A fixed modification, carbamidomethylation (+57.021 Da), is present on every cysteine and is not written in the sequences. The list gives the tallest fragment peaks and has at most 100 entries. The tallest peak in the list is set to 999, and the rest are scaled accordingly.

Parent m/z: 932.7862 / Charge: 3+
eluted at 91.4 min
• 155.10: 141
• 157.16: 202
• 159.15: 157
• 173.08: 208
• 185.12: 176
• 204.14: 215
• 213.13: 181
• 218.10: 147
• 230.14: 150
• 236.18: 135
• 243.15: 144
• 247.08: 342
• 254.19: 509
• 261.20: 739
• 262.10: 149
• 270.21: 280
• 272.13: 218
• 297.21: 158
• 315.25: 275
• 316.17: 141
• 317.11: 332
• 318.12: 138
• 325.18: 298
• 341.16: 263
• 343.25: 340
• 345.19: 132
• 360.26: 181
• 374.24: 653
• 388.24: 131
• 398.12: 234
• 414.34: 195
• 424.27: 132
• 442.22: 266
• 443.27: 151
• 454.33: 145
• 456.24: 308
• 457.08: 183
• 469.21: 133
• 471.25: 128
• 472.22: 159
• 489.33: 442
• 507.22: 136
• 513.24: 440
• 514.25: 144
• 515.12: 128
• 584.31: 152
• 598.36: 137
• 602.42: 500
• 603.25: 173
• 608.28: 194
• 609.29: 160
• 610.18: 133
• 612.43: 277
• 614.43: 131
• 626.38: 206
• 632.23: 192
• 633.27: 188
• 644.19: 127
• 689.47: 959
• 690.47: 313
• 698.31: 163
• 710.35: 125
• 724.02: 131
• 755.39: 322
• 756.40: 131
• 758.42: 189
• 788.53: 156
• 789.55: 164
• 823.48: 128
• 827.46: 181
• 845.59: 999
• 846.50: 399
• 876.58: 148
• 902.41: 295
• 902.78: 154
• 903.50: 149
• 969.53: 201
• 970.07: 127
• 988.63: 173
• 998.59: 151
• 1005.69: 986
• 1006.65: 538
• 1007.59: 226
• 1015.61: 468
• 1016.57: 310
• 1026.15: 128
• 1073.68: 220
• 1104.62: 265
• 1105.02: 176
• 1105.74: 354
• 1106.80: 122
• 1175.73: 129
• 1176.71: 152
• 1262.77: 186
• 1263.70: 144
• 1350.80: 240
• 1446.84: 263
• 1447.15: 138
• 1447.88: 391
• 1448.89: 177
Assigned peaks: 155.10 = b2 | 204.14 = y2 | 261.20 = y3 | 270.21 = b3 | 374.24 = y4 | 489.33 = y5 | 513.24 = b5 | 514.25 = b5 13C | 598.36 = a6 | 602.42 = y6 | 603.25 = y6 13C | 626.38 = b6 | 632.23 = y13(2+) | 689.47 = y7 | 690.47 = y7 13C | 724.02 = y15(2+) | 755.39 = b7 | 756.40 = b7 13C | 788.53 = y8 | 845.59 = y9 | 846.50 = y9 13C | 902.41 = b8 | 1005.69 = y10 | 1006.65 = y10 13C | 1015.61 = b9 | 1016.57 = b9 13C | 1104.62 = y11 | 1175.73 = y12 | 1262.77 = y13 | 1263.70 = y13 13C | 1350.80 = b12 | 1446.84 = y15 | 1447.88 = b13 | 1448.89 = b13 13C
Hits:
1. GPDQDIEFIYTAPSSAVCGVSLDIGGK (confidence 99%)
Mods: only the fixed ones | Formula: C122H190N30O43S | Theoretical neutral mass: 2795.3324 Da | Explained intensity: 49% | Bonds covered: 21 of 26 | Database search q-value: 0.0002 | Precursor neutral mass: 2795.337 Da

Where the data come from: Proteolysis was carried out with trypsin. Fragment ions were generated by HCD. Fragment tolerance: 0.5 m/z.